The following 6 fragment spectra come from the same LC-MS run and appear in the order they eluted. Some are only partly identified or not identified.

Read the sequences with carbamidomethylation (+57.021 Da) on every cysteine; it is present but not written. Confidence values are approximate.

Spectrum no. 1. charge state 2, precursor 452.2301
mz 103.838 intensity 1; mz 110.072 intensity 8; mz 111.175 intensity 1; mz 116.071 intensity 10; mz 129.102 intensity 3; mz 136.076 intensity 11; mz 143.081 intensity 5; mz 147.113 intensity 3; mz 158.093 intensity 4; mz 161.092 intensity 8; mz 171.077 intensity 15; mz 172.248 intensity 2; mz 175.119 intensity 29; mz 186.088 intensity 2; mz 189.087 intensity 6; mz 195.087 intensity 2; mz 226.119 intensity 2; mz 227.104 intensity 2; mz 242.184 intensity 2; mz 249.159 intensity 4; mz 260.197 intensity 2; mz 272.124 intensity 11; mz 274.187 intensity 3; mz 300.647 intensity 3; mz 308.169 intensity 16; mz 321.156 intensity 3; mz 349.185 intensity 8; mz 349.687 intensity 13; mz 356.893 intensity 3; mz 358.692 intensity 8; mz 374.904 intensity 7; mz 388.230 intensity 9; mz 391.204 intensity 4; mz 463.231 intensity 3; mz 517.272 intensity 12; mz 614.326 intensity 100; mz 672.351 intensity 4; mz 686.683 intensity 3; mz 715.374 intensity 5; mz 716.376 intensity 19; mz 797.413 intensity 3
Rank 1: STTPENVR
Reliability: near certain
Elemental formula: C36H62N12O15
Bond coverage: 6 of 7
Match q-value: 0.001
Measured neutral mass: 902.446 Da
Labelled peaks: 175.119 = y1; 274.187 = y2; 388.230 = y3; 517.272 = y4; 614.326 = y5; 715.374 = y6; 189.087 = b2; 158.093 = y1-NH3; 349.185 = y6-H2O++; 171.077 = b2-H2O; 272.124 = b3-H2O; 161.092 = a2; 227.104 = PE internal

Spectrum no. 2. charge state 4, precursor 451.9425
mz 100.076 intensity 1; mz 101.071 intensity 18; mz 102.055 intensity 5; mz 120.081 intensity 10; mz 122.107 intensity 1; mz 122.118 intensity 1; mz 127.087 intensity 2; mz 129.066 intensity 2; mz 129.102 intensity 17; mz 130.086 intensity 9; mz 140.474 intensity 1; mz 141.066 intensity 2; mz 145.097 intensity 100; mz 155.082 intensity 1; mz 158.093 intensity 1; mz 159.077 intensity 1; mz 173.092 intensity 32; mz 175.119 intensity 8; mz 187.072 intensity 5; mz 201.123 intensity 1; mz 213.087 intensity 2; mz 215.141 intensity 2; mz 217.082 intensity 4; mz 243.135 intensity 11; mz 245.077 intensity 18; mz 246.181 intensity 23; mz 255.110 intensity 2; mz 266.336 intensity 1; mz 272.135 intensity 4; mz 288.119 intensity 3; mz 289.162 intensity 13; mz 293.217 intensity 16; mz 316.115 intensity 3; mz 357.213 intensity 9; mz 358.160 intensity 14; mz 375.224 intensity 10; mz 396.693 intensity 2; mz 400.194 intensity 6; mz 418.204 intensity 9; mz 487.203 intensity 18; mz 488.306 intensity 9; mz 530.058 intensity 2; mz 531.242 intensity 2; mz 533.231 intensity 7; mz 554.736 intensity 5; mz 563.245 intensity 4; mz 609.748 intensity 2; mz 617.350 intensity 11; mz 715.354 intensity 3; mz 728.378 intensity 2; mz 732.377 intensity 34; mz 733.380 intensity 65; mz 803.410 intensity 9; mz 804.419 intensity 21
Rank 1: KM[Oxidation]DKFETNDM[Oxidation]DENR
Reliability: very likely
Elemental formula: C71H113N21O30S2
Bond coverage: 5 of 13
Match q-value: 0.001
Measured neutral mass: 1803.741 Da
Labelled peaks: 175.119 = y1; 289.162 = y2; 418.204 = y3; 533.231 = y4; 563.245 = b9++; 158.093 = y1-NH3; 272.135 = y2-NH3; 400.194 = y3-H2O; 554.736 = b9-NH3++; 102.055 = E immonium; 120.081 = F immonium
Probably co-isolated: TADEIEVK (2+, m/z 452.73): 173.092 = b2; 246.181 = y2; 288.119 = b3; 375.224 = y3; 488.306 = y4; 617.350 = y5; 732.377 = y6; 803.410 = y7

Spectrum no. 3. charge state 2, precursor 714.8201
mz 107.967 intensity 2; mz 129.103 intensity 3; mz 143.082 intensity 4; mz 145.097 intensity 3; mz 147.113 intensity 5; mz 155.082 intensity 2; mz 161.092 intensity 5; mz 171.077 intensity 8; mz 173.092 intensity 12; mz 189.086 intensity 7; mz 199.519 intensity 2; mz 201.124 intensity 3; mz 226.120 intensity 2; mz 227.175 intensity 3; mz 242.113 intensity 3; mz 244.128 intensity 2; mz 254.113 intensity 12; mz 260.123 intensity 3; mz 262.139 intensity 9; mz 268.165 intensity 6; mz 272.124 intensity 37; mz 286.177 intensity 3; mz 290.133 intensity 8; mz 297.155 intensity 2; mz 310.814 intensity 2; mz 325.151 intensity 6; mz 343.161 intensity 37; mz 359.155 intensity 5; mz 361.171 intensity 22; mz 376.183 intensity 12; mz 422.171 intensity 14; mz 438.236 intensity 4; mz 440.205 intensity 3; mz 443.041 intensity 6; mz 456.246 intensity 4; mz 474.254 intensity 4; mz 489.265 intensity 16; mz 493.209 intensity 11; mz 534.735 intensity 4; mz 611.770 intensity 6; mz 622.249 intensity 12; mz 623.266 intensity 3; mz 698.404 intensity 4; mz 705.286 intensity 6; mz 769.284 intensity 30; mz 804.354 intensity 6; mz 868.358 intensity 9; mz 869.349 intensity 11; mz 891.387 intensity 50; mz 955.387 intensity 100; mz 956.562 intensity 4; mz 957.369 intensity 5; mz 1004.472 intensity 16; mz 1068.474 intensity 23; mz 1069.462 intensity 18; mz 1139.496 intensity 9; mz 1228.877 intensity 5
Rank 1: TSTAISVM[Oxidation]EACDK
Reliability: near certain
Elemental formula: C56H97N15O24S2
Bond coverage: 11 of 12
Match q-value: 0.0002
Measured neutral mass: 1427.626 Da
Labelled peaks: 147.113 = y1; 262.139 = y2; 422.171 = y3; 493.209 = y4; 622.249 = y5; 769.284 = y6; 868.358 = y7; 955.387 = y8; 1068.474 = y9; 534.735 = y9++; 1139.496 = y10; 189.086 = b2; 290.133 = b3; 361.171 = b4; 474.254 = b5; 129.103 = y1-H2O; 244.128 = y2-H2O; 705.286 = y6-CH4SO; 804.354 = y7-CH4SO; 891.387 = y8-CH4SO; 1004.472 = y9-CH4SO; 611.770 = y11-H2O++; 171.077 = b2-H2O; 272.124 = b3-H2O; 343.161 = b4-H2O; 456.246 = b5-H2O; 161.092 = a2; 145.097 = TA-CO internal; 155.082 = TA-H2O internal; 173.092 = TA internal; 201.124 = IS internal; 242.113 = STA-H2O internal; 260.123 = STA internal; 268.165 = TAI-H2O internal; 286.177 = TAI internal

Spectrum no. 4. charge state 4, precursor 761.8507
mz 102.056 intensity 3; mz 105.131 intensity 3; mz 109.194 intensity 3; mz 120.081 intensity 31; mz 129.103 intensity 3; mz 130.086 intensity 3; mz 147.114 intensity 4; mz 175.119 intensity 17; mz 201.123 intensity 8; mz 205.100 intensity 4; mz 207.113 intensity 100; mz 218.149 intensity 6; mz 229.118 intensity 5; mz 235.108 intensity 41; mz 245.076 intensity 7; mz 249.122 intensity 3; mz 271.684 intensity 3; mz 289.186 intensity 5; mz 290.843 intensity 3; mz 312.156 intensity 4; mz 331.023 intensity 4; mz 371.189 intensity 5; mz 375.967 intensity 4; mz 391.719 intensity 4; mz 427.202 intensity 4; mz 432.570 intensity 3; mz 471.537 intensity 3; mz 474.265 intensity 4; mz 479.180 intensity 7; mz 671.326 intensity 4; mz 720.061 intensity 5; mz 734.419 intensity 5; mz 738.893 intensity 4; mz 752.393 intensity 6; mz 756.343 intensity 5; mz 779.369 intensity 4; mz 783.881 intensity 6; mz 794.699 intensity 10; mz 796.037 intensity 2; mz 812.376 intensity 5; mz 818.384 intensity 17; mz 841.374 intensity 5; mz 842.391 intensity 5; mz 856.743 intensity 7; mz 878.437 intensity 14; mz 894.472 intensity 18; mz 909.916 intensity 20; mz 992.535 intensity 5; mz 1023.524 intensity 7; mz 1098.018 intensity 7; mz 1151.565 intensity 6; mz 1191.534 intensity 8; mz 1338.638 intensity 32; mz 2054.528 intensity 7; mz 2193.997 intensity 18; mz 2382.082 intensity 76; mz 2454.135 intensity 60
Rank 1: SFEDLATSFEVHDEVGPSEADINKHDR
Reliability: very likely
Elemental formula: C130H194N36O49
Bond coverage: 11 of 26
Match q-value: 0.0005
Measured neutral mass: 3043.374 Da
Labelled peaks: 175.119 = y1; 427.202 = y3; 391.719 = y6++; 1338.638 = y12; 783.881 = y14++; 909.916 = y16++; 2193.997 = y19; 2382.082 = y21; 1191.534 = y21++; 794.699 = y21+++; 818.384 = y22+++; 235.108 = b2; 479.180 = b4; 205.100 = y3-H2O++; 207.113 = a2; 201.123 = DL-CO internal; 229.118 = DL internal; 245.076 = ED internal; 102.056 = E immonium; 120.081 = F immonium

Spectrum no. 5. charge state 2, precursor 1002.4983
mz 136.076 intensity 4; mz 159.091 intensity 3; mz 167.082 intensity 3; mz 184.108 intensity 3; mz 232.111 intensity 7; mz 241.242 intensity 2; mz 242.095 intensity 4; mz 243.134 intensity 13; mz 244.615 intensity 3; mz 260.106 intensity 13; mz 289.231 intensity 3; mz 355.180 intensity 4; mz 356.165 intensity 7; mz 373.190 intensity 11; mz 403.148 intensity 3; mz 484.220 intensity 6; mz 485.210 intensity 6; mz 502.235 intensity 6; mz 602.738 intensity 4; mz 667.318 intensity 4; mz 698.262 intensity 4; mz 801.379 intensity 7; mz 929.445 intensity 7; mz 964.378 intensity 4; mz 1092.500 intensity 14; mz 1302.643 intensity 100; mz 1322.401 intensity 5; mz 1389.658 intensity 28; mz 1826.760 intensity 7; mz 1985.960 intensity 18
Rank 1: QMLELSPIYQYQTFSR
Reliability: near certain
Elemental formula: C91H138N22O27S
Bond coverage: 8 of 15
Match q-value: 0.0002
Measured neutral mass: 2002.982 Da
Labelled peaks: 801.379 = y6; 929.445 = y7; 1092.500 = y8; 1302.643 = y10; 1389.658 = y11; 260.106 = b2; 373.190 = b3; 502.235 = b4; 242.095 = b2-H2O; 355.180 = b3-H2O; 356.165 = b3-NH3; 484.220 = b4-H2O; 485.210 = b4-NH3; 232.111 = a2; 243.134 = LE internal; 136.076 = Y immonium

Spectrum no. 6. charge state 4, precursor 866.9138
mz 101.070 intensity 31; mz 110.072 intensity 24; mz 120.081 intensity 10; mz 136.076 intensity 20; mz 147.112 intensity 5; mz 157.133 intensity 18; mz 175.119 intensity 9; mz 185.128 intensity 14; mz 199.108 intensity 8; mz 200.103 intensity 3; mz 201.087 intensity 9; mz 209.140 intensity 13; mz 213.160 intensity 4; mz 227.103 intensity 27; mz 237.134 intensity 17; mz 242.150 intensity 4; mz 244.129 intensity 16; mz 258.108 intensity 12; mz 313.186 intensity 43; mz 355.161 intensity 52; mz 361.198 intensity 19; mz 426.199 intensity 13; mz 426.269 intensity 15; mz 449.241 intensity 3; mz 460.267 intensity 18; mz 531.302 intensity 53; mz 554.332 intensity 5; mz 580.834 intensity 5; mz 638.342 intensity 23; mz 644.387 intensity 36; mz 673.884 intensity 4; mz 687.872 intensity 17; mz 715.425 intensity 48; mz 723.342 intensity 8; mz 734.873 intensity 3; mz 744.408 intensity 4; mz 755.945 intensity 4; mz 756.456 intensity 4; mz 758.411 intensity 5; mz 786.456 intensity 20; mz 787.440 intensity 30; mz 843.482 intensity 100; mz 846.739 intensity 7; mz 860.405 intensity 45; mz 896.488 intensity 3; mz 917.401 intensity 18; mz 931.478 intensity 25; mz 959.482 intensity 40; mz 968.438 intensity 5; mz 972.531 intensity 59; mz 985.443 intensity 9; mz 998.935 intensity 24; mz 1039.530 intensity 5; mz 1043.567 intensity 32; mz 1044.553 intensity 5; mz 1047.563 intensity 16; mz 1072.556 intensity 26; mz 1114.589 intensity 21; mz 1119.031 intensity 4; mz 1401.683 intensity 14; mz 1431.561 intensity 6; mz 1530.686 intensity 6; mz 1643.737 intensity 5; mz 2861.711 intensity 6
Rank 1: ALQLQGM[Oxidation]YEVHVDSMDYPEQAAEGAALAVWR
Reliability: toss-up
Close rivals: ALQLQGMYEVHVDSM[Oxidation]DYPEQAAEGAALAVWR (toss-up)
Measured neutral mass: 3463.626 Da
Labelled peaks, assuming the first: 175.119 = y1; 361.198 = y2; 460.267 = y3; 531.302 = y4; 644.387 = y5; 715.425 = y6; 786.456 = y7; 843.482 = y8; 972.531 = y9; 1043.567 = y10; 1114.589 = y11; 734.873 = y14++; 185.128 = b2; 313.186 = b3; 426.269 = b4; 554.332 = b5; 917.401 = b16++; 998.935 = b17++; 157.133 = a2; 199.108 = PE-CO internal; 200.103 = QA internal; 201.087 = AE internal; 209.140 = VH-CO internal; 227.103 = PE internal; 237.134 = VH internal; 242.150 = LQ internal; 258.108 = EQ internal; 355.161 = PEQ internal; 426.199 = PEQA internal; 101.070 = Q immonium; 110.072 = H immonium; 136.076 = Y immonium

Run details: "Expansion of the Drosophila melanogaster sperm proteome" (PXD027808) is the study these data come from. The biological material was derived from Drosophila melanogaster. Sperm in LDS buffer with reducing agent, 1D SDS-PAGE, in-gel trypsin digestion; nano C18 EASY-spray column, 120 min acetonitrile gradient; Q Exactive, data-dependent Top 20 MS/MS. Experimental condition: strain: w1118; material: sperm from seminal vesicles; time: 7 days old; medium: cornmeal medium. The enzyme used for digestion was trypsin. The instrument was Q Exactive.